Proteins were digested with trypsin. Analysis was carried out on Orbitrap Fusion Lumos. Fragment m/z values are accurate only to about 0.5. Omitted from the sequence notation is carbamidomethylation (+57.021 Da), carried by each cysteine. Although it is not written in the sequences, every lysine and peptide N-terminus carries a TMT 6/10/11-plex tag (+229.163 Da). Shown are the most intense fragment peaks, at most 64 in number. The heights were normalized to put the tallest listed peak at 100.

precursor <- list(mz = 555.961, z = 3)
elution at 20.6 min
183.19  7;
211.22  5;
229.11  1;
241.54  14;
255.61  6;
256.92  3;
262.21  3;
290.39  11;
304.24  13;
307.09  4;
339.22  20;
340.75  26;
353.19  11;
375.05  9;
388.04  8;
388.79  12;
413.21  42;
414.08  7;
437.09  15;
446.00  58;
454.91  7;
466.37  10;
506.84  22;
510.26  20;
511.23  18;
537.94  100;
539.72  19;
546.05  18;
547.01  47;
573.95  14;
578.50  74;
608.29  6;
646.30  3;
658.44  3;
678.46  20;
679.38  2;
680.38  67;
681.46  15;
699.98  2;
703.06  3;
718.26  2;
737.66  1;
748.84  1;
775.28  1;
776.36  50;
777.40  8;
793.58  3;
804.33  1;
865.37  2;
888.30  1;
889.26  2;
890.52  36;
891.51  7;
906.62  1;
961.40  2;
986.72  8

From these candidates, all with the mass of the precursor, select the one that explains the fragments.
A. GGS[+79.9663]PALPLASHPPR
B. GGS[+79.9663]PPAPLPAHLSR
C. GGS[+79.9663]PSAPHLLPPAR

It's B: GGS[+79.9663]PPAPLPAHLSR.

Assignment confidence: confident, 99%
Ion assignments:
256.92,y4(2+)
262.21,y2
340.75,y6(2+)
375.05,y3
413.21,b3-H3PO4
414.08,b3-H3PO4+i
437.09,b7(2+) or y8-H2O(2+)
446.00,y8(2+)
510.26,b4-H3PO4
578.50,y11(2+)
608.29,b4
646.30,b11(2+)
678.46,b6-H3PO4
679.38,b6-H3PO4+i
680.38,y6
681.46,y6+i
703.06,b12(2+)
776.36,b6
777.40,b6+i
793.58,y7
890.52,y8
891.51,y8+i
986.72,b8